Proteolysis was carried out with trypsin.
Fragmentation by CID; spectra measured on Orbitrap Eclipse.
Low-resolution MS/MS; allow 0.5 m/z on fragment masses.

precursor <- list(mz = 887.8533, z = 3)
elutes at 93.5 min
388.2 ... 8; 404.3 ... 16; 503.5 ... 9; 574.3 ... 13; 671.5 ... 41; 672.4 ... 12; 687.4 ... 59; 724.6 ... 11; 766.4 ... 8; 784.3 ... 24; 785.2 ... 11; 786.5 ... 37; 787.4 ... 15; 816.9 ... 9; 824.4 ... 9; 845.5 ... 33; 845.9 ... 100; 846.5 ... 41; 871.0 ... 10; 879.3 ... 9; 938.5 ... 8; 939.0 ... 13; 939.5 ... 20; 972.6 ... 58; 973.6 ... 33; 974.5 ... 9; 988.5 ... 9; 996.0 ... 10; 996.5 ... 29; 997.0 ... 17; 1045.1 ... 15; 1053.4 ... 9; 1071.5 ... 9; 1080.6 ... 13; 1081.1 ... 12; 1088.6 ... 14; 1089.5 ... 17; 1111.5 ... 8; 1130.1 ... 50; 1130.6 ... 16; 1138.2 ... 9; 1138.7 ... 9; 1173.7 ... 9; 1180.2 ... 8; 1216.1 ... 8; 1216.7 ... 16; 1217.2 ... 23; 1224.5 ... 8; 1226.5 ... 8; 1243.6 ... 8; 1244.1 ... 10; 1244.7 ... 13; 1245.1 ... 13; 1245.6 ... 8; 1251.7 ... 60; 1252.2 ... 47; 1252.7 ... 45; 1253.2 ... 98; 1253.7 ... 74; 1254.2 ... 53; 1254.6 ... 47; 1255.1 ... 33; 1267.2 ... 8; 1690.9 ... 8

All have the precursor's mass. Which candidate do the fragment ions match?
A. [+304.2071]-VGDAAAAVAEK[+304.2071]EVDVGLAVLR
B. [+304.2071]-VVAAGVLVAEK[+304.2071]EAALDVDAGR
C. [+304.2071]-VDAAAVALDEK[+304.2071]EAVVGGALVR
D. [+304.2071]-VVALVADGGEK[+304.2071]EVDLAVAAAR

Choice D ([+304.2071]-VVALVADGGEK[+304.2071]EVDLAVAAAR).

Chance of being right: 99%
Annotated peaks: {"845.9": "y14++", "687.4": "b4", "972.6": "b7", "1130.1": "y20++", "671.5": "y7", "786.5": "y8", "973.6": "b7 isotope", "404.3": "b1", "787.4": "y8 isotope", "1045.1": "y18++", "1088.6": "b16++", "574.3": "b3", "1244.7": "b20++", "1080.6": "y19++", "672.4": "y7 isotope", "996.0": "b14++", "824.4": "b11++", "1173.7": "b18++", "816.9": "y13++", "988.5": "y17++", "503.5": "b2", "388.2": "y4"}